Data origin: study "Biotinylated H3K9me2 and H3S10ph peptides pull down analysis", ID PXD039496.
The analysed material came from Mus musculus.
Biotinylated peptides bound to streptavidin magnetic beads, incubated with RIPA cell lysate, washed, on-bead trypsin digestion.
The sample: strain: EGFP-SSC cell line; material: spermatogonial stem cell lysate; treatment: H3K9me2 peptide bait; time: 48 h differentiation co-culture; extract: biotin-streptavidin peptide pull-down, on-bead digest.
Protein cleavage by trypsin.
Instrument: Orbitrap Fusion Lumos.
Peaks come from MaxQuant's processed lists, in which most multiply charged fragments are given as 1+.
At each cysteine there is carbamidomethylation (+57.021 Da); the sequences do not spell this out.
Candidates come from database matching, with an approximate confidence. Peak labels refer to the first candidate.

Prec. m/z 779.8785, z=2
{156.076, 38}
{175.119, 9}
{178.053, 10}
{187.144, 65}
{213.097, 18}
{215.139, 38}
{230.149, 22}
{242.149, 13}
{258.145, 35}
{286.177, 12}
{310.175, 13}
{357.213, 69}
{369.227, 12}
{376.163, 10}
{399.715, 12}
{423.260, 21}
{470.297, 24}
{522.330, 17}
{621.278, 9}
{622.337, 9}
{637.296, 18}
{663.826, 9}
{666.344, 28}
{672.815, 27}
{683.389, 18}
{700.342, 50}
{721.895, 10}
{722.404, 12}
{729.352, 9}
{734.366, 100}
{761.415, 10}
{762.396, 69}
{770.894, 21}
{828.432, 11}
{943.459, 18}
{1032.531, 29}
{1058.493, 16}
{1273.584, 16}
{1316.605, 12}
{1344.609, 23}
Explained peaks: y1 (156.076); y2 (213.097); y3 (376.163); y6 (700.342); y7 (828.432); y8 (943.459); y9 (1058.493); y11 (1273.584); y11++ (637.296); y12 (1344.609); y12++ (672.815); y13++ (729.352); b2 (215.139); b3 (286.177); a2 (187.144)
Suggested sequence: TLASQDDKPLNYGH [99%]
Modifications: none
Calculated monoisotopic mass: 1557.7423 Da
Mass error: +0.1 ppm
Explained intensity: 38%
Cleavages seen: 10 of 13
Protein match: NF-kappa-B-activating protein (Nkap, Q9D0F4)
Protein's organism: Mus musculus
Termini: one end was not made by the enzyme
Stretches of unproven order: S4-Q5, P9-N11